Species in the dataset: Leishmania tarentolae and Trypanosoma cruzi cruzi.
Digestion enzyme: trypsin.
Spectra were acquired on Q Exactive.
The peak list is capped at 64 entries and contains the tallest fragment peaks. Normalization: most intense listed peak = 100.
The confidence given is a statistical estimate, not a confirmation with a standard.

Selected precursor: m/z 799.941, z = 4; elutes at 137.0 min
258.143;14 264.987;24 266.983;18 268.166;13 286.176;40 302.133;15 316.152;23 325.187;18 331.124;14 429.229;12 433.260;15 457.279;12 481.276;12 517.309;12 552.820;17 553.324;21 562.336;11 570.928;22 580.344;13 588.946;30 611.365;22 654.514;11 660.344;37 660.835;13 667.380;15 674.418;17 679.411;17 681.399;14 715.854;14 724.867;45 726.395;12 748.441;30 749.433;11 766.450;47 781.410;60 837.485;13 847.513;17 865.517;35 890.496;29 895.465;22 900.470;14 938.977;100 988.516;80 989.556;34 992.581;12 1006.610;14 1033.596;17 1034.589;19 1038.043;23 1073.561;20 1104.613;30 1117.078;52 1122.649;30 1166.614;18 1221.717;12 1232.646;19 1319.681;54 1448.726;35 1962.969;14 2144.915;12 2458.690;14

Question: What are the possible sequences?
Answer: LATPVQGVVVSAVVSDLLESGADVSEAKKAEK
Conf.: 0.99

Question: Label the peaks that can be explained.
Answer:
mz,ion
258.143,y2-H2O
268.166,b3-H2O
286.176,b3
302.133,VSD internal
316.152,SDL internal
325.187,PVQ internal
331.124,SGAD internal
457.279,y4-H2O
481.276,PVQGV internal
580.344,PVQGVV internal
660.344,y13++
667.380,b7
674.418,y6
715.854,y14-H2O++
724.867,y14++
748.441,b8-H2O
749.433,b8-NH3
766.450,b8
781.410,y15++
847.513,b9-H2O
865.517,b9
890.496,y8
895.465,y17++
938.977,y18++
988.516,y19++
989.556,y9
1033.596,b11-H2O
1034.589,b11-NH3
1038.043,y20++
1073.561,y21++
1117.078,y22++
1122.649,b12
1166.614,y23++
1221.717,b13
1232.646,y12
1319.681,y13
1448.726,y14